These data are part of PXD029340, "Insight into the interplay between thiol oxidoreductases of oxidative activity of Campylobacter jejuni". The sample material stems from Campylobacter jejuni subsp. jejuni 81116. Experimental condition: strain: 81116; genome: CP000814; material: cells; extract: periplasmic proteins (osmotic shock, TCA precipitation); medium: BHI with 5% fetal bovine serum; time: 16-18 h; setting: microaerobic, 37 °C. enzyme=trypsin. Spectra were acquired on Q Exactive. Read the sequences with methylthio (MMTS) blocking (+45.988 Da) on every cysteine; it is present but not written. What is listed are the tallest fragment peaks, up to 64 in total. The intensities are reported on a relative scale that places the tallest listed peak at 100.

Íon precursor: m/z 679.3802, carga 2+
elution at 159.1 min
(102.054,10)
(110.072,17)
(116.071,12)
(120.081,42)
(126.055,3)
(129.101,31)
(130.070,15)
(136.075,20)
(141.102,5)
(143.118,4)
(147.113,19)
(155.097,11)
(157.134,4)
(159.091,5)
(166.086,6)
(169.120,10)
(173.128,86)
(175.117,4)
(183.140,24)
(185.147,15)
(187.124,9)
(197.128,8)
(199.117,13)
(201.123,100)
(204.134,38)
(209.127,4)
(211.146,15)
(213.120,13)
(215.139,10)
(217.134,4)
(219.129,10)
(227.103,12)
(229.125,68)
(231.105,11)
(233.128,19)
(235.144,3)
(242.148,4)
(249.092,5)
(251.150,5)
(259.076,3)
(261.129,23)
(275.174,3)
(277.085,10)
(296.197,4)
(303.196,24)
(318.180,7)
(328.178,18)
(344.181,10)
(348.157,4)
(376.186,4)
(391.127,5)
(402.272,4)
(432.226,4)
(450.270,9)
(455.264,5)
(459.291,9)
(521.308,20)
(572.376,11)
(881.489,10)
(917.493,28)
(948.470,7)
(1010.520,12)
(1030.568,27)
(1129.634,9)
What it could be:
* DIVLDTEIGGVVK, secure, 99%
PTMs: none
Elemental formula: C60H104N14O21
Calculated mass: 1356.7500 Da
Explained intensity: 27%
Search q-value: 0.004
Neutral mass: 1356.746 Da
Stretches of unproven order: D1-I2, D5-E7, G10-V12
Assigned peaks:
(102.054,10) imm(E)
(110.072,17) unknown
(116.071,12) unknown
(120.081,42) unknown
(126.055,3) unknown
(129.101,31) y1-H2O
(130.070,15) unknown
(136.075,20) unknown
(141.102,5) unknown
(143.118,4) unknown
(147.113,19) y1
(155.097,11) unknown
(157.134,4) unknown
(159.091,5) unknown
(166.086,6) unknown
(169.120,10) unknown
(173.128,86) unknown
(175.117,4) unknown
(183.140,24) unknown
(185.147,15) unknown
(187.124,9) unknown
(197.128,8) unknown
(199.117,13) unknown
(201.123,100) a2
(204.134,38) unknown
(209.127,4) unknown
(211.146,15) unknown
(213.120,13) unknown
(215.139,10) unknown
(217.134,4) unknown
(219.129,10) unknown
(227.103,12) unknown
(229.125,68) unknown
(231.105,11) unknown
(233.128,19) unknown
(235.144,3) unknown
(242.148,4) unknown
(249.092,5) unknown
(251.150,5) unknown
(259.076,3) unknown
(261.129,23) unknown
(275.174,3) unknown
(277.085,10) unknown
(296.197,4) unknown
(303.196,24) unknown
(318.180,7) unknown
(328.178,18) unknown
(344.181,10) int. TEI
(348.157,4) unknown
(376.186,4) unknown
(391.127,5) unknown
(402.272,4) y4
(432.226,4) unknown
(450.270,9) unknown
(455.264,5) unknown
(459.291,9) y5
(521.308,20) unknown
(572.376,11) y6
(881.489,10) unknown
(917.493,28) y9
(948.470,7) unknown
(1010.520,12) unknown
(1030.568,27) y10
(1129.634,9) y11